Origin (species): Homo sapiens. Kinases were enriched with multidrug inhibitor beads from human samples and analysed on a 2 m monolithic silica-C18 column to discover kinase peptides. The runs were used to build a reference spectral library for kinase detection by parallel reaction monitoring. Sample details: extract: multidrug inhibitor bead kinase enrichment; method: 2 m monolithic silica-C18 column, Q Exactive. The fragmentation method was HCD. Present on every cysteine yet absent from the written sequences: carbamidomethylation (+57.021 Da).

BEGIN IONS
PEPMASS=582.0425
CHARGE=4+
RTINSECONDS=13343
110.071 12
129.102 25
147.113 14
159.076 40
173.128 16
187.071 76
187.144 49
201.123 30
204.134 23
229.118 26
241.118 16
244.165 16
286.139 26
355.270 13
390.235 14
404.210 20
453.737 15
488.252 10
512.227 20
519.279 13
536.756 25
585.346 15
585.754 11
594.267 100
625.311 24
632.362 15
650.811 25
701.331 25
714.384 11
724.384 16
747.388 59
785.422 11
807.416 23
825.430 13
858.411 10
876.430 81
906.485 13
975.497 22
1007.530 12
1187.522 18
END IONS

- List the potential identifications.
  CTIHIVTVTIN(+0.98)GDDAENARPK (near certain, 99%)

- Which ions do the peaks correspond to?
  y11^2+ 594.267 | internal-DA 187.071 | internal-DA-CO 159.076 | internal-VT 201.123 | internal-IN(+0.98)G 286.139 | internal-IN(+0.98) 229.118 | y1-H2O 129.102 | y10^2+ 536.756 | y12^2+ 650.811 | y13^2+ 701.331 | b5 625.311 | b7-H2O 807.416 | b7-H2O^2+ 404.210 | b4 512.227 | y11 1187.522 | y2 244.165 | internal-VT-CO 173.128 | b6 724.384 | y5 585.346 | y1 147.113 | b7 825.430 | b8-H2O 906.485 | imm. H 110.071 | b9-H2O 1007.530 | y7 785.422 | y6 714.384 | y11-NH3^2+ 585.754

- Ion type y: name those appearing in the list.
  y1, y2, y5, y6, y7, y10, y11, y12 and y13.